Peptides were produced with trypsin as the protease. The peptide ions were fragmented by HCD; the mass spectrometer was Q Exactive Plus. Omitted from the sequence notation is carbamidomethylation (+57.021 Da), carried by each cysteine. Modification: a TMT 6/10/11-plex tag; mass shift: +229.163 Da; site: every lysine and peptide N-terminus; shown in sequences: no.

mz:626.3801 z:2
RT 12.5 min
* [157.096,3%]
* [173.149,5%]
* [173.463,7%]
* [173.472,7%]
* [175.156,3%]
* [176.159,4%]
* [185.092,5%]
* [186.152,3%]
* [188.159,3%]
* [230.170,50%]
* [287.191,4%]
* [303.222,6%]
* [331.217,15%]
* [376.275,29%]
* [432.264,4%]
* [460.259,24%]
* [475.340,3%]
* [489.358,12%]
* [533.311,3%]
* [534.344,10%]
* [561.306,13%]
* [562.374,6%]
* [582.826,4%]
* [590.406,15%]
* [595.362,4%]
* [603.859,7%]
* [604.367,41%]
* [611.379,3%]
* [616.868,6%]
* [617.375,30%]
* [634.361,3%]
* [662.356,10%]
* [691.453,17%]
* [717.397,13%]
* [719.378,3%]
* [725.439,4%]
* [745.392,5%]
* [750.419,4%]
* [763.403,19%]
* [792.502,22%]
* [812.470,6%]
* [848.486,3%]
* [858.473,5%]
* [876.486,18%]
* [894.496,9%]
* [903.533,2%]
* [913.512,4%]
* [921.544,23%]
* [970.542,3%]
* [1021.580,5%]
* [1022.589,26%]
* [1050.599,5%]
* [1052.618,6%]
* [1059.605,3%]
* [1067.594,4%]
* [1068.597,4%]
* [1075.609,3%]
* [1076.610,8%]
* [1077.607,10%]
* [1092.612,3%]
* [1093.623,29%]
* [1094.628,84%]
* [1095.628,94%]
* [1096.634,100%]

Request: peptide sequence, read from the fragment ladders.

The precursor at m/z 626.3801 with charge 2+ has a neutral mass of 1250.746 Da.

y ladder (C-terminus first), start = water + proton (19.018):
y1 376.275: +357.257 = K(+229.16)
y2 489.358: +113.083 = L/I
y3 590.406: +101.048 = T
y4 691.453: +101.047 = T
y5 792.502: +101.049 = T
y6 921.544: +129.042 = E
Taking the last y ion from MH+ leaves 330.21 = T with the terminal +229.16

b series from the N-terminal end, starting value H+ (1.007):
b1 331.217: +330.210 = T with the terminal +229.16
b2 460.259: +129.042 = E
b3 561.306: +101.047 = T
b4 662.356: +101.050 = T
b5 763.403: +101.047 = T
b6 876.486: +113.083 = L/I
Last b -> MH+ - H2O (whole peptide): 357.26 = K(+229.16)

Spectrum assigned to TETTTLK (calc. 1250.749 Da). Telling L from I takes more than these masses.

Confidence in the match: almost certain
Ion assignments:
- tag ion, 230.17
- a(1), 303.22
- b(1), 331.22
- y(1), 376.28
- a(2), 432.26
- b(2), 460.26
- y(2), 489.36
- a(3), 533.31
- b(3), 561.31
- y(3), 590.41
- prec-H2O²⁺, 617.38
- a(4), 634.36
- b(4), 662.36
- y(4), 691.45
- b(5)-H2O, 745.39
- b(5), 763.40
- y(5), 792.50
- a(6), 848.49
- b(6)-H2O, 858.47
- b(6), 876.49
- y(6)-H2O, 903.53
- y(6), 921.54